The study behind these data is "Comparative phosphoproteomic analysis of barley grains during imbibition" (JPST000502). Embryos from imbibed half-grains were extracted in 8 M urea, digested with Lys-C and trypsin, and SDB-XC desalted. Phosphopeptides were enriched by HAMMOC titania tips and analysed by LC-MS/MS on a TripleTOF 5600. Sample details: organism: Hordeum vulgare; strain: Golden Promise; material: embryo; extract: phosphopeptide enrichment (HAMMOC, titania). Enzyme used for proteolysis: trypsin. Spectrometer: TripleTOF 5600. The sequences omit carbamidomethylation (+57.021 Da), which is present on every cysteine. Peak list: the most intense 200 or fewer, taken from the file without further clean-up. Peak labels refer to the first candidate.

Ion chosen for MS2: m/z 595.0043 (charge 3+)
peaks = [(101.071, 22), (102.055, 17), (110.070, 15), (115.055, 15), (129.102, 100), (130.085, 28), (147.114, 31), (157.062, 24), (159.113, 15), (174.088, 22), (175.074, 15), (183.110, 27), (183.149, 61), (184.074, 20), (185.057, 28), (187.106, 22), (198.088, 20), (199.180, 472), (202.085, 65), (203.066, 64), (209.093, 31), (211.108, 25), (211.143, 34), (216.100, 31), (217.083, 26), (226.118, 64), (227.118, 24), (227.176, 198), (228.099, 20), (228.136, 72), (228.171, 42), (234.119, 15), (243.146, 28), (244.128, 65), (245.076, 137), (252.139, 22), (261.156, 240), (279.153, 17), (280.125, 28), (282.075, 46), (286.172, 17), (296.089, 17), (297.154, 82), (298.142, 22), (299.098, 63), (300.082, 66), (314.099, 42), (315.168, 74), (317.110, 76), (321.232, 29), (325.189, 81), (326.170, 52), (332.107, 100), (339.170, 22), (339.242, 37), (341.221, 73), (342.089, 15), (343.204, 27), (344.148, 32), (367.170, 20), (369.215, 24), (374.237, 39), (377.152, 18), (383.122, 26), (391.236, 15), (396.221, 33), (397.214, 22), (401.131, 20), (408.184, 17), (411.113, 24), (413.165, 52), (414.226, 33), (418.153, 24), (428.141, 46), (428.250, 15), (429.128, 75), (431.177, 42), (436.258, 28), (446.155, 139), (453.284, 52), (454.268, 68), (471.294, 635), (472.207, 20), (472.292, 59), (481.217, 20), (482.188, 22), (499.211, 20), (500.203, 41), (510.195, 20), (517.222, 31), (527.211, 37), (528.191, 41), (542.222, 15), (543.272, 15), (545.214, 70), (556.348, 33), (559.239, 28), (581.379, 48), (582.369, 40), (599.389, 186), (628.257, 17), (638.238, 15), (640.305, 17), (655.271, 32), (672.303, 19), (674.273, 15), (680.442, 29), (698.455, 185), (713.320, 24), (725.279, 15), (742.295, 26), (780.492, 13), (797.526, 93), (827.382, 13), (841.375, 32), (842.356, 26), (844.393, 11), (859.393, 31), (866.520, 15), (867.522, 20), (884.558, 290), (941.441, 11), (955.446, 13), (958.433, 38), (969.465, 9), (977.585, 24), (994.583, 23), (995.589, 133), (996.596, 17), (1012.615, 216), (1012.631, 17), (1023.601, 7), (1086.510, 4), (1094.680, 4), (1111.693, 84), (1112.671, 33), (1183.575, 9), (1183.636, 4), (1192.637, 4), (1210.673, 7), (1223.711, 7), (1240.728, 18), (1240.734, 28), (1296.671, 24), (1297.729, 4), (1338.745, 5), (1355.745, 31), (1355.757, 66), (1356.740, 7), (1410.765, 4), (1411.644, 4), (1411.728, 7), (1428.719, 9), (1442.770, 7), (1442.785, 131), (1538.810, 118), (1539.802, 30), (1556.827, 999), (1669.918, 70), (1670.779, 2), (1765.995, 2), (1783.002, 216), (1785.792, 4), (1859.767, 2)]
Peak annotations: 147.114 is y1, 261.156 is y2, 374.237 is y3, 471.294 is y4, 599.389 is y5, 698.455 is y6, 797.526 is y7, 884.558 is y8, 1012.615 is y9, 1111.693 is y10, 556.348 is y10++, 1240.734 is y11, 1355.757 is y12, 1442.785 is y13, 1556.827 is y14, 1669.918 is y15, 227.176 is b2, 341.221 is b3, 428.250 is b4, 543.272 is b5, 129.102 is y1-H2O, 130.085 is y1-NH3, 243.146 is y2-H2O, 244.128 is y2-NH3, 453.284 is y4-H2O, 454.268 is y4-NH3, 582.369 is y5-NH3, 780.492 is y7-NH3, 867.522 is y8-NH3, 995.589 is y9-NH3, 1223.711 is y11-NH3, 1338.745 is y12-NH3, 1538.810 is y14-H2O, 969.465 is b9-NH3, 199.180 is a2, 1783.002 is precursor, 159.113 is internal-SV-CO, 183.149 is internal-PI-CO, 185.057 is internal-SD-H2O, 187.106 is internal-SV, 198.088 is internal-QS-H2O, 203.066 is internal-SD, 211.143 is internal-PI, 216.100 is internal-QS, 217.083 is internal-DE-CO, 228.136 is internal-IN, 228.171 is internal-VK, 245.076 is internal-DE, 297.154 is internal-INS-H2O, 299.098 is internal-NSD-H2O, 315.168 is internal-INS, 317.110 is internal-NSD, 325.189 is internal-PIN, 339.242 is internal-KPI, 344.148 is internal-DEV, 431.177 is internal-SDEV, 446.155 is internal-NSDE, 472.207 is internal-DEVQ, 101.071 is immonium Q, 102.055 is immonium E, 996.596 is y9-NH3 M+1, 1539.802 is y14-H2O M+1
Rank 1: LINSDEVQSVVKPINK
Confidence: likely
Also possible: IINSDEVQSVVKPLNK (long shot)
Leucine and isoleucine cannot be told apart here.